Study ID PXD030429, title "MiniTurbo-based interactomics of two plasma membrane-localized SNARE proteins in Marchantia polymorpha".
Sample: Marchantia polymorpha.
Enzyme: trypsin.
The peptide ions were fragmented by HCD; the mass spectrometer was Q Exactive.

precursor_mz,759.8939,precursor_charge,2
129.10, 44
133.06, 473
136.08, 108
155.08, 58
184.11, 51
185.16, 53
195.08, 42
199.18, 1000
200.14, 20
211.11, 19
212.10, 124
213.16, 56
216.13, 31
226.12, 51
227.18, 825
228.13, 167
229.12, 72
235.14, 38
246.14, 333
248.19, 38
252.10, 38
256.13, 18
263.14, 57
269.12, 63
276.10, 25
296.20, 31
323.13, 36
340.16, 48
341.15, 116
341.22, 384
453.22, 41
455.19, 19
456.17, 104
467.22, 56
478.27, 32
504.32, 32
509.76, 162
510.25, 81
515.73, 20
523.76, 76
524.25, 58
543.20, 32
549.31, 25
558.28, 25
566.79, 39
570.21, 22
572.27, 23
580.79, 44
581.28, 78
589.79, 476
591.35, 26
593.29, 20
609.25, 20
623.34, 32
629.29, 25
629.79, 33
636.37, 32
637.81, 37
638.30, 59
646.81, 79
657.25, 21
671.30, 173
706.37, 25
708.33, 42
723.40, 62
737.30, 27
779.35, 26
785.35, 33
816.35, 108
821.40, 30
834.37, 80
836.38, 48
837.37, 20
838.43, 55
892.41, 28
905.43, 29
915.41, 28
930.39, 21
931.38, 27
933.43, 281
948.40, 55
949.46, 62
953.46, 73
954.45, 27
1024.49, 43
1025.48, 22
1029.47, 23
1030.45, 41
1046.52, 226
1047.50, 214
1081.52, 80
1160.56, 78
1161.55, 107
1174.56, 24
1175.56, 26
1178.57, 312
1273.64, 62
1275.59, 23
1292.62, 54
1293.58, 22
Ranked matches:
  IINPGADDSKYVIN, probability 99%
Mods: none | Mass error: +0.4 ppm | Explained intensity: 69% | From protein: AAA+ ATPase domain-containing protein (AXG93_4324s1190, A0A176W1N3) | Protein positions: 94-107 | Species: Marchantia polymorpha | Measured neutral mass: 1517.773 Da | Order not shown by the fragments: K10-V12
Peaks accounted for: 133.06 = y1, 136.08 = Imm-Y, 155.08 = int(PG), 184.11 = int(NP-CO), 185.16 = int(VI-CO), 199.18 = a2, 212.10 = int(NP), 213.16 = int(VI), 216.13 = int(SK), 226.12 = int(PGA), 227.18 = b2, 228.13 = y2-H2O, 229.12 = y2-NH3, 235.14 = int(YV-CO), 246.14 = y2, 263.14 = int(YV), 269.12 = int(NPG), 340.16 = int(NPGA), 341.15 = int(PGAD), 341.22 = b3, 456.17 = int(PGADD), 478.27 = b5-NH3, 504.32 = int(KYVI), 543.20 = int(PGADDS), 549.31 = b6-NH3, 580.79 = y11-H2O++, 581.28 = y11-NH3++, 589.79 = y11++, 636.37 = y5, 637.81 = y12-H2O++, 638.30 = y12-NH3++, 646.81 = y12++, 706.37 = y6-NH3, 723.40 = y6, 779.35 = b8-NH3, 821.40 = y7-NH3, 838.43 = y7, 953.46 = y8, 1024.49 = y9, 1081.52 = y10, 1160.56 = y11-H2O, 1161.55 = y11-NH3, 1178.57 = y11, 1273.64 = b12, 1275.59 = y12-NH3, 1292.62 = y12